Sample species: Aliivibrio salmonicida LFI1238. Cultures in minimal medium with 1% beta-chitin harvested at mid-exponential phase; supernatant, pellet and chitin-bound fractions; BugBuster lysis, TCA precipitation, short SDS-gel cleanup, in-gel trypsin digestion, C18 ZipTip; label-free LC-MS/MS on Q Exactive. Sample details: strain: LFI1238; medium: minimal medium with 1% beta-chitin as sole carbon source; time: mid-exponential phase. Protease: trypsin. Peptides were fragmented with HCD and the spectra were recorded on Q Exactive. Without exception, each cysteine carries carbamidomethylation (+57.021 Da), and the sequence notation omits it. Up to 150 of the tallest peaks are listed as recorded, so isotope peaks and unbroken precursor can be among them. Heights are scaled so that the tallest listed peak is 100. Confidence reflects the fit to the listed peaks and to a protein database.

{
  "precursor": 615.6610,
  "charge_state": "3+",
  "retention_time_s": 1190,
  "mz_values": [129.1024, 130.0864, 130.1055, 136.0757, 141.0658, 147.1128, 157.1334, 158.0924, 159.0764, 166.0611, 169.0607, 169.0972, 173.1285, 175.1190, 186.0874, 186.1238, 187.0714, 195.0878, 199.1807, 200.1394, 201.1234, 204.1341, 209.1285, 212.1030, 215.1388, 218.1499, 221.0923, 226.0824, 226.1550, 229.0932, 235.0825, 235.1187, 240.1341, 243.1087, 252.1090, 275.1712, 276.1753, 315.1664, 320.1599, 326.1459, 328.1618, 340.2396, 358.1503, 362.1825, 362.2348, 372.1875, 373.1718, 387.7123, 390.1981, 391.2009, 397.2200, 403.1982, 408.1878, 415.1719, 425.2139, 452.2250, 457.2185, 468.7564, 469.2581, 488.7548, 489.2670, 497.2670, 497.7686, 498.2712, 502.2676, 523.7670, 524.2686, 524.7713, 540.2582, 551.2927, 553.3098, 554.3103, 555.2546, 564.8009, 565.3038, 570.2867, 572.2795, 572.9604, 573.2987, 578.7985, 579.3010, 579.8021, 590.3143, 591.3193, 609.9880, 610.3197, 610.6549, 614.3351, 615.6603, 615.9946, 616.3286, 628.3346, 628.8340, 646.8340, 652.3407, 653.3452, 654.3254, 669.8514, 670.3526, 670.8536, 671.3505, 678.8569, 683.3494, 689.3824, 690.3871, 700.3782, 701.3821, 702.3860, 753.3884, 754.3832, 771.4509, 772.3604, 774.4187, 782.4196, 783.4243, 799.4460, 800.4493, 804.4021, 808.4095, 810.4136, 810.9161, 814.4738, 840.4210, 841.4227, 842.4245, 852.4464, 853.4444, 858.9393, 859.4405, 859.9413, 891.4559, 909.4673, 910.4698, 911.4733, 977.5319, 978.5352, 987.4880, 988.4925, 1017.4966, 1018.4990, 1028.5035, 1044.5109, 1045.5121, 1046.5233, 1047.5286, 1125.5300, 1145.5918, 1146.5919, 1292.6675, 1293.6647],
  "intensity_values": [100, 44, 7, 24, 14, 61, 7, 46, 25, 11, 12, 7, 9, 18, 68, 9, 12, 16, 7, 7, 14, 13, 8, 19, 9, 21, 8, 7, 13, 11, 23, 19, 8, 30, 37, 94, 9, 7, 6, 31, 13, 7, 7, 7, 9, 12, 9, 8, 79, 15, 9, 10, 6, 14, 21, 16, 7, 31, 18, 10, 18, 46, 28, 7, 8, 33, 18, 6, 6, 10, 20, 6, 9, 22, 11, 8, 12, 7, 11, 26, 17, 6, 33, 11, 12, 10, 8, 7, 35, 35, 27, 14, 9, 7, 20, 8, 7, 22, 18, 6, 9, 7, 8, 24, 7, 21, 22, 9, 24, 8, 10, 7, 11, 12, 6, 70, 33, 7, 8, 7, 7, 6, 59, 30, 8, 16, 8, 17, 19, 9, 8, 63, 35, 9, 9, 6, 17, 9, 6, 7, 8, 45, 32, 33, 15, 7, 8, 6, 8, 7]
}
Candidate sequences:
1. KPNNVFVHGYVTVN[Deamidated]GAK (confidence 99%)
PTMs: deamidation on N14
Chemical formula: C84H129N23O24
Explained intensity: 66%
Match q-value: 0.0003
Measured neutral mass: 1843.961 Da
Peak labels: 147.1128 y1+ | 218.1499 y2+ | 275.1712 y3+ | 390.1981 y4+ | 489.2670 y5+ | 590.3143 y6+ | 689.3824 y7+ | 852.4464 y8+ | 909.4673 y9+ | 1046.5233 y10+ | 523.7670 y10++ | 1145.5918 y11+ | 573.2987 y11++ | 1292.6675 y12+ | 646.8340 y12++ | 753.3884 y14++ | 810.4136 y15++ | 858.9393 y16++ | 572.9604 y16+++ | 226.1550 b2+ | 553.3098 b5+ | 700.3782 b6+ | 799.4460 b7+ | 468.7564 b8++ | 497.2670 b9++ | 578.7985 b10++ | 628.3346 b11++ | 678.8569 b12++ | 129.1024 y1-H2O+ | 130.0864 y1-NH3+ | 200.1394 y2-H2O+ | 201.1234 y2-NH3+ | 372.1875 y4-H2O+ | 373.1718 y4-NH3+ | 891.4559 y9-H2O+ | 209.1285 b2-NH3+ | 683.3494 b6-NH3+ | 782.4196 b7-NH3+ | 488.7548 b9-NH3++ | 570.2867 b10-NH3++ | 669.8514 b12-H2O++ | 771.4509 a7+ | 609.9880 p-NH3+++ | 615.6603 p+++ | 195.0878 int. HG | 212.1030 int. PN | 221.0923 int. GY | 229.0932 int. NN | 320.1599 int. GYV | 326.1459 int. PNN | 328.1618 int. NNV | 358.1503 int. HGY | 425.2139 int. PNNV | 457.2185 int. VHGY | 572.2795 int. PNNVF | 671.3505 int. PNNVFV | 136.0757 imm. Y | 130.1055 y1-H2O+ 13C | 276.1753 y3+ 13C | 391.2009 y4+ 13C | 469.2581 b8++ 13C | 497.7686 b9++ 13C | 498.2712 b9++ 13C2 | 524.2686 y10++ 13C | 524.7713 y10++ 13C2 | 554.3103 b5+ 13C | 579.3010 b10++ 13C | 579.8021 b10++ 13C2 | 591.3193 y6+ 13C | 610.3197 p-NH3+++ 13C | 610.6549 p-NH3+++ 13C2 | 615.9946 p+++ 13C | 616.3286 p+++ 13C2 | 628.8340 b11++ 13C | 670.3526 b12-H2O++ 13C | 670.8536 b12-H2O++ 13C2 | 690.3871 y7+ 13C | 783.4243 b7-NH3+ 13C | 800.4493 b7+ 13C | 810.9161 y15++ 13C | 853.4444 y8+ 13C | 859.4405 y16++ 13C | 859.9413 y16++ 13C2 | 910.4698 y9+ 13C | 911.4733 y9+ 13C2 | 1047.5286 y10+ 13C | 1146.5919 y11+ 13C | 1293.6647 y12+ 13C